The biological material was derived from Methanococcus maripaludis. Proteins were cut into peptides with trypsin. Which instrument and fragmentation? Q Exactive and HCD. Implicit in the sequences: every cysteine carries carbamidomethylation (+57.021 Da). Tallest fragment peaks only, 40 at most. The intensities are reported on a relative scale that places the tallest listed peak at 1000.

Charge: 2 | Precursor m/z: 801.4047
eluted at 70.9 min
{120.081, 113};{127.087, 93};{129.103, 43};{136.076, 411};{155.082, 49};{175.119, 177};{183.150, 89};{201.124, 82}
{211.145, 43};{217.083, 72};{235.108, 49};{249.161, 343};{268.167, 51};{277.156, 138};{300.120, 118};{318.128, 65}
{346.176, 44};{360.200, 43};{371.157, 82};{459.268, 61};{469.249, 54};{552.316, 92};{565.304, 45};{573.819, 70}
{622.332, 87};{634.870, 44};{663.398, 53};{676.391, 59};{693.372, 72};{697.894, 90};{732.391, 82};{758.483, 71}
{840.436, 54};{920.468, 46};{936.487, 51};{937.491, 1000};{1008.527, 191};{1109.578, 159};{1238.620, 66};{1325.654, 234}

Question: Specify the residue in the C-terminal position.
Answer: R, that is, arginine.

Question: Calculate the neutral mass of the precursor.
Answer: 1600.795 Da [(m/z − 1.00728) × 2].

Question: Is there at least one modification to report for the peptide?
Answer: Negative.

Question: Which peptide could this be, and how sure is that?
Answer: {"YLSETAPFAYVNAR": 0.99}

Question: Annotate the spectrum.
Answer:
* 175.119 = y_1 +R
* 360.200 = y_3 +NA
* 459.268 = y_4 +V
* 622.332 = y_5 +Y
* 693.372 = y_6 +A
* 840.436 = y_7 +F
* 937.491 = y_8 +P
* 469.249 = y_8^2
* 1008.527 = y_9 +A
* 1109.578 = y_10 +T
* 1238.620 = y_11 +E
* 1325.654 = y_12 +S
* 277.156 = b_2 +YL
* 920.468 = y_8-NH3
* 346.176 = b_3-H2O
* 249.161 = a_2
* 201.124 = internal LS
* 217.083 = internal SE
* 235.108 = internal AY
* 300.120 = internal SET-H2O
* 318.128 = internal SET
* 120.081 = Imm-F
* 136.076 = Imm-Y

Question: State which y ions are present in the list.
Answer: y1, y3, y4, y5, y6, y7, y8, y9, y10, y11 and y12.